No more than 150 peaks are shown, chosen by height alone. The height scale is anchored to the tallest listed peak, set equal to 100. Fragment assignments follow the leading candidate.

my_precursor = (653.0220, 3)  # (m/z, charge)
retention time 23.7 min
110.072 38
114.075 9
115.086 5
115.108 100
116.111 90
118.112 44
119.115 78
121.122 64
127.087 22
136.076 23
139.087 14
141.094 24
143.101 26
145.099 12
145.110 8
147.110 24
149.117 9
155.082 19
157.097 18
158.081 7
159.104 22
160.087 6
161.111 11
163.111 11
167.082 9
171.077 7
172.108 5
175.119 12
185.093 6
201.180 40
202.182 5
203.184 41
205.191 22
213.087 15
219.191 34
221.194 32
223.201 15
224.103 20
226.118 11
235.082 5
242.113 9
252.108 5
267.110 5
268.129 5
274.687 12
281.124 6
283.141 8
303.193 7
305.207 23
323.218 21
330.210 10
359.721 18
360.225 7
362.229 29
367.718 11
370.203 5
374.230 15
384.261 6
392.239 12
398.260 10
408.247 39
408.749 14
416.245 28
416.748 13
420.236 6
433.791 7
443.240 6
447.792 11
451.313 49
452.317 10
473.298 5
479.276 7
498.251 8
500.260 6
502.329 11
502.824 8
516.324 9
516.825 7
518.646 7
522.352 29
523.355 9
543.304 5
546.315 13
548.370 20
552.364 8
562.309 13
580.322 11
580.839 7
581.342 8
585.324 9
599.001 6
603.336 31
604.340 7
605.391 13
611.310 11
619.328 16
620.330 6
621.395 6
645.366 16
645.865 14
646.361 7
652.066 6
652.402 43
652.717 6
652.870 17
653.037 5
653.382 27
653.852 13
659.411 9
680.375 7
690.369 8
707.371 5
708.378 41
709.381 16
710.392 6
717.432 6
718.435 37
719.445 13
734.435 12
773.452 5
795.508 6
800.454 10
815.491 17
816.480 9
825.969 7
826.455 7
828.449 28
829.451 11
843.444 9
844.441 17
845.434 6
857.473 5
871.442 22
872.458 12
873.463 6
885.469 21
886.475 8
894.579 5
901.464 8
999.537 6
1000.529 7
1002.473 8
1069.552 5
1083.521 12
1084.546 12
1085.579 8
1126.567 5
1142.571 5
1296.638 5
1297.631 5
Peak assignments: 451.313 y(1) +K(+304.21), 548.370 y(2) +P, 274.687 y(2)^2+, 605.391 y(3) +G, 303.193 y(3)^2+, 718.435 y(4) +P(+15.99), 359.721 y(4)^2+, 815.491 y(5) +P, 408.247 y(5)^2+, 500.260 y(13)^3+, 362.229 b(1) +(+304.21)-G, 546.315 b(3) +PS, 603.336 b(4) +G, 828.449 b(6) +PQ, 885.469 b(7) +G, 1142.571 b(10) +P(+15.99)SG, 585.324 b(4)-H2O, 800.454 a(6), 857.473 a(7), 224.103 int(PSG-H2O), 242.113 int(PSG), 268.129 int(GPP(+15.99)), 115.108 tag reporter, 116.111 tag reporter, 118.112 tag reporter, 119.115 tag reporter, 121.122 tag reporter, 360.225 y(4)^2+ M+1, 408.749 y(5)^2+ M+1, 452.317 y(1) M+1, 604.340 b(4) M+1, 719.445 y(4) M+1, 829.451 b(6) M+1, 886.475 b(7) M+1
Candidate: (+304.21)-GPSGPQGP(+15.99)SGPP(+15.99)GPK(+304.21)
Match probability: 60%
Not ruled out: (+304.21)-GPSGPQGPSGP(+15.99)P(+15.99)GPK(+304.21) (5%)

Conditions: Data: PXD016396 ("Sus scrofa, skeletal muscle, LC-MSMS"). Taxonomy: Sus scrofa domesticus. The sample: run type: fraction series; strain: Duroc x Landrace x Large White crossbred; material: longissimus dorsi skeletal muscle; multiplexed diets: control (1.31% lysine), lysine deficiency (0.83% lysine), lysine rescue, pooled reference; fraction: 10. Digestion enzyme: trypsin. Instrument: Orbitrap Fusion, HCD.